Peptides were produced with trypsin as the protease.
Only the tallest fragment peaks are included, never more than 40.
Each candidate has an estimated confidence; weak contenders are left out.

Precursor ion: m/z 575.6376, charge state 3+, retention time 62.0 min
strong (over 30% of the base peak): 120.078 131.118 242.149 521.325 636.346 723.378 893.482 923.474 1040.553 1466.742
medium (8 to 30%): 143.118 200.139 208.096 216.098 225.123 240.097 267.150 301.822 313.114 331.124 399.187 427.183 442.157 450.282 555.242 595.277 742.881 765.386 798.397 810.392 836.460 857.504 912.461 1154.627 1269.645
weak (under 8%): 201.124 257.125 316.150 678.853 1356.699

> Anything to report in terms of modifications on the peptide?
No reportable modification.

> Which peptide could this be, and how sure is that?
* LQQSDIFGLSDAFRK	99%

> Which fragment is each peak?
mz,ion
120.078,Imm-F
201.124,internal LS
216.098,internal QS
225.123,b2-NH3
242.149,b2
257.125,internal QQ
313.114,internal QSD-H2O
316.150,internal SDI
331.124,internal QSD
450.282,y3
555.242,b5-NH3
636.346,y5
723.378,y6
836.460,y7
893.482,y8
1040.553,y9

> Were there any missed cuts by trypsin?
n = 1; after R14.